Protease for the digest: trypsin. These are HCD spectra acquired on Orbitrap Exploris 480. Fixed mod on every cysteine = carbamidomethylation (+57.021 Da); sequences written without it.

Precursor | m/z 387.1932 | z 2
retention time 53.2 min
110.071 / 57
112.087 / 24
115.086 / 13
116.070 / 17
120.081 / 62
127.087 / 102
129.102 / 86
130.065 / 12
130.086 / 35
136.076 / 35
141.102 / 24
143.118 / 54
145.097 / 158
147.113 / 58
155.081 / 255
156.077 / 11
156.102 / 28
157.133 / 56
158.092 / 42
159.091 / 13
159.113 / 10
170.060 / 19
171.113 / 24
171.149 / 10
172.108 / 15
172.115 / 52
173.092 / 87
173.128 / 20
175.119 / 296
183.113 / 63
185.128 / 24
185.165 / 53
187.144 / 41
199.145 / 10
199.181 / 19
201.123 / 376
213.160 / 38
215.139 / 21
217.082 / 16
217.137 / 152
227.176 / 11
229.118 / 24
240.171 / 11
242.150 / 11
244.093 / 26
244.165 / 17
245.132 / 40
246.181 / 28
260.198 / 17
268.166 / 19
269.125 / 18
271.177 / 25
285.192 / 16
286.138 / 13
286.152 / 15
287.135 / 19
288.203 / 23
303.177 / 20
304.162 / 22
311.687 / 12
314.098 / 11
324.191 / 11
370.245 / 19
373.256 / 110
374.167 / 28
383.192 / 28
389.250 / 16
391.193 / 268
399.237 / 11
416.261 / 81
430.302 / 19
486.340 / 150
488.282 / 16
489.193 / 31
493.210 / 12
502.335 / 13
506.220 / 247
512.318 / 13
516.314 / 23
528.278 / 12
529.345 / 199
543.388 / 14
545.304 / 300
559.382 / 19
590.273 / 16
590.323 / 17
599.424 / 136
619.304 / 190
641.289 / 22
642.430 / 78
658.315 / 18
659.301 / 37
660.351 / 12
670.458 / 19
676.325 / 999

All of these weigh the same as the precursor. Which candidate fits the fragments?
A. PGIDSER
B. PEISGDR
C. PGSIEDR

Option A, PGIDSER.

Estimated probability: 99%
Marked peaks: 112.087 imm R-NH3; 127.087 a2; 143.118 int. GI-CO; 155.081 b2; 158.092 y1-NH3; 171.113 int. GI; 175.119 y1; 201.123 int. ID-CO; 217.082 int. SE; 229.118 int. ID; 240.171 a3; 268.166 b3; 286.138 int. GID; 286.152 y2-H2O; 287.135 y2-NH3; 304.162 y2; 374.167 y3-NH3; 383.192 b4; 391.193 y3; 489.193 y4-NH3; 506.220 y4; 619.304 y5; 658.315 y6-H2O; 659.301 y6-NH3; 676.325 y6